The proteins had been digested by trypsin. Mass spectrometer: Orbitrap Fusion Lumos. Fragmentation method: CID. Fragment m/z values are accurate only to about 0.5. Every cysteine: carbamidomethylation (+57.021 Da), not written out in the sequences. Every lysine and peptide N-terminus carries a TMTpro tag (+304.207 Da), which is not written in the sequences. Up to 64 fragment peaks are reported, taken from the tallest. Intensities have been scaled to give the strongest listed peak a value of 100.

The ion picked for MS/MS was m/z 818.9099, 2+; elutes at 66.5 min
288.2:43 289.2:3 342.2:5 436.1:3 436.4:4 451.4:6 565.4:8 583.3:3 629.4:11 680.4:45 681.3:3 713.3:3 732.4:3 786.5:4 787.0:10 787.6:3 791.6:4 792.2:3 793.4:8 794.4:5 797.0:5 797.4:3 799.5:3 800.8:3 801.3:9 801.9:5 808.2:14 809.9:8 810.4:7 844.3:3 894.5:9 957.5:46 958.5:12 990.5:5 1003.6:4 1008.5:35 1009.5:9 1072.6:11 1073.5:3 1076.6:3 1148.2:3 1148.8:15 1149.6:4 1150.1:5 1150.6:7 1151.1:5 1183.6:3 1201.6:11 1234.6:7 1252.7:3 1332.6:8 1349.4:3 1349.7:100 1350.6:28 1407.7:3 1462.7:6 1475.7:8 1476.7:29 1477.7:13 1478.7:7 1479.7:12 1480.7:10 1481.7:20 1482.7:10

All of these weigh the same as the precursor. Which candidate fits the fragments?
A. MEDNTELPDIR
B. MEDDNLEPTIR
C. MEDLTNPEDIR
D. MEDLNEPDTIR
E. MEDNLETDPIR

C. Series b and y, matched ions: 11 for A, 10 for B, 15 for C, 11 for D and 11 for E.

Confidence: 0.99
What each peak is:
- y2, 288.2
- b1, 436.4
- b2, 565.4
- y5, 629.4
- b3, 680.4
- b3 13C, 681.3
- b4, 793.4
- b4 13C, 794.4
- precursor-H2O(2+), 809.9
- b5, 894.5
- y8, 957.5
- y8 13C, 958.5
- b6-H2O, 990.5
- b6, 1008.5
- b6 13C, 1009.5
- y9, 1072.6
- y9 13C, 1073.5
- y10-H2O, 1183.6
- y10, 1201.6
- b8, 1234.6
- b9-NH3, 1332.6
- b9, 1349.7
- b9 13C, 1350.6
- b10, 1462.7